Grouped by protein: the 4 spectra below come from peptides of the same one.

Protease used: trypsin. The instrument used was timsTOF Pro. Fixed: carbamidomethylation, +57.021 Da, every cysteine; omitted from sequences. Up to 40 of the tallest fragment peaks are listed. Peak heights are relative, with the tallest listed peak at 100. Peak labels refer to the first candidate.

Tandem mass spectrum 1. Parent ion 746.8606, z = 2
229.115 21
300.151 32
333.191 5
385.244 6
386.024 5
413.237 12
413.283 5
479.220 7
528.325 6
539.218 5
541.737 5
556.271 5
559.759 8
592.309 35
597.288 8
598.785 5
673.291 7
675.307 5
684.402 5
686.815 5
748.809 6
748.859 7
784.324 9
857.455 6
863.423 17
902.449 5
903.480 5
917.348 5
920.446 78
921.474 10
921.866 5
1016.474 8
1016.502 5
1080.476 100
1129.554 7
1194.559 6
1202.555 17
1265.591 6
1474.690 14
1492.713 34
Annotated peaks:
  479.22 y4
  592.31 y5
  863.42 y8
  920.45 y9
  1080.48 y10
  597.29 y11^2
  229.12 b2
  300.15 b3
  413.24 b4
  684.40 y7-CH4SO
  1016.47 y10-CH4SO
  1129.55 y11-CH4SO
  784.32 b8-H2O
  385.24 a4
  1492.71 precursor
Sequence: VEALCGDGVLM[Oxidation]NAK - 99%

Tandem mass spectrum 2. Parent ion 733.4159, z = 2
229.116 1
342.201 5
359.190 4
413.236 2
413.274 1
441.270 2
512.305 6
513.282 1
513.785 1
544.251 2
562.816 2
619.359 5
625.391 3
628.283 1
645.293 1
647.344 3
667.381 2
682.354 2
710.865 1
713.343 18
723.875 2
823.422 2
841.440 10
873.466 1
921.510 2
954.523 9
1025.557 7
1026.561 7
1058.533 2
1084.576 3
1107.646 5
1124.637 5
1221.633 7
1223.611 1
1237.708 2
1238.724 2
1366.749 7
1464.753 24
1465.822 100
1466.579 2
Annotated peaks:
  359.19 y3
  713.34 y7
  841.44 y8
  954.52 y9
  1025.56 y10
  513.28 y10^2
  1124.64 y11
  562.82 y11^2
  1237.71 y12
  619.36 y12^2
  1366.75 y13
  229.12 b2
  342.20 b3
  441.27 b4
  512.31 b5
  625.39 b6
  1107.65 b11
  823.42 y8-H2O
  413.27 a4
  1465.82 precursor
  413.24 internal ELVA
  513.79 y10^2 M+1
  1026.56 y10 M+1
Sequence: VELVAIKPAGEPDK - 99%

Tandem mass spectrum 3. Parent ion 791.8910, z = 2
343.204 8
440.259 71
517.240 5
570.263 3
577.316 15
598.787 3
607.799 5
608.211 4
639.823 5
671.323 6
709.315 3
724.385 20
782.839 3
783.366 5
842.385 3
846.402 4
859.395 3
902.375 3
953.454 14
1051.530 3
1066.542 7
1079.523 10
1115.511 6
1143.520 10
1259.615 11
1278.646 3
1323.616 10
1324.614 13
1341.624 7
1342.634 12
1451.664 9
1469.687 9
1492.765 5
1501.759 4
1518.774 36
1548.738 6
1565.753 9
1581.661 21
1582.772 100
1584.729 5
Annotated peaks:
  343.20 y3
  440.26 y4
  577.32 y5
  724.39 y6
  953.45 y8
  1066.54 y9
  1341.62 y11
  671.32 y11^2
  1469.69 y12
  517.24 b4
  859.40 b7
  1143.52 b9
  1323.62 y11-H2O
  1324.61 y11-NH3
  1451.66 y12-H2O
  1079.52 b9-CH4SO
  783.37 precursor-NH3^2
  1582.77 precursor
  1342.63 y11 M+1
Sequence: LQQM[Oxidation]LNDFHPPAR - 99%

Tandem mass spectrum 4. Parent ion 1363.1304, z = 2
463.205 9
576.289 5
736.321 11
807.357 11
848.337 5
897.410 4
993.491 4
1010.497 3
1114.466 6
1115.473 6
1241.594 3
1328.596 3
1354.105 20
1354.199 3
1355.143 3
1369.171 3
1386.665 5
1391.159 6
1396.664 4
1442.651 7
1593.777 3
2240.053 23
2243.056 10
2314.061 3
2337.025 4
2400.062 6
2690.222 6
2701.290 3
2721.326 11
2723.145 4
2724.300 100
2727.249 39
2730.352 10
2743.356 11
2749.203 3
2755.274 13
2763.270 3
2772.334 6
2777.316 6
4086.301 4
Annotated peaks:
  463.21 y3
  576.29 y4
  736.32 y5
  807.36 y6
  1114.47 y9
  1328.60 y11
  1442.65 y12
  2240.05 y19
  2400.06 y20
  897.41 b8
  1010.50 b9
  1593.78 b14-H2O
  1354.11 precursor-H2O^2
  1115.47 y9 M+1
Sequence: [Gln->pyro-Glu]-QTLCPLNSLCINTLGSYACLCQR - 99%

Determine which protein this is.
Uncharacterized LOC116054692 (LOC116054692, A0A8C9Y2M6, Sander lucioperca).

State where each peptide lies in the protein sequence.
VEALCGDGVLMNAK (405-418), LQQMLNDFHPPAR (571-583), VELVAIKPAGEPDK (584-597), QTLCPLNSLCINTLGSYACLCQR (653-675).

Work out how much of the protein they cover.
Out of 1031 residues, 64; that is 6%.